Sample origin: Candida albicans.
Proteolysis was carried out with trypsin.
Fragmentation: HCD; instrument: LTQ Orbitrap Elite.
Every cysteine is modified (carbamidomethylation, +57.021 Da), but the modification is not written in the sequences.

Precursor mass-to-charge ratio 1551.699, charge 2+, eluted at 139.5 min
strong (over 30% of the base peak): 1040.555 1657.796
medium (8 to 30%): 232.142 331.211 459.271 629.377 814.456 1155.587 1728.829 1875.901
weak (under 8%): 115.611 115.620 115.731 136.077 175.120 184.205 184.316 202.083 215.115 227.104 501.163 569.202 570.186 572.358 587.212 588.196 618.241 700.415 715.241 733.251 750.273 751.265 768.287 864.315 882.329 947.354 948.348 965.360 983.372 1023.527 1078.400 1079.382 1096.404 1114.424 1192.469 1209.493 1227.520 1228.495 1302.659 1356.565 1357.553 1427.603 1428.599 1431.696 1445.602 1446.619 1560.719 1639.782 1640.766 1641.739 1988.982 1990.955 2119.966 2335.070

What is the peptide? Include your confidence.
SDNSGGSYGGTMIFAPEEFDPENAGLQVGR
Estimated confidence: 0.99

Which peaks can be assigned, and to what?
y1 at 175.120; y2 at 232.142; y3 at 331.211; y4 at 459.271; y5 at 572.358; y6 at 629.377; y7 at 700.415; y8 at 814.456; y10 at 1040.555; y11 at 1155.587; y12 at 1302.659; y13 at 1431.696; y15 at 1657.796; y16 at 1728.829; y17 at 1875.901; y18 at 1988.982; b8 at 768.287; b10 at 882.329; b11 at 983.372; b12 at 1114.424; b15 at 1445.602; y2-17 at 215.115; y10-17 at 1023.527; y15-18 at 1639.782; y15-17 at 1640.766; b6-17 at 501.163; b7-18 at 587.212; b7-17 at 588.196; b8-18 at 750.273; b8-17 at 751.265; b10-18 at 864.315; b11-18 at 965.360; b12-18 at 1096.404; b13-18 at 1209.493; b14-18 at 1356.565; b14-17 at 1357.553; b15-18 at 1427.603; internal NS at 202.083; internal PE at 227.104; internal PEEFD at 618.241; imm. Y at 136.077; b15-18 isotope at 1428.599

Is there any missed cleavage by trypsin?
Zero missed sites.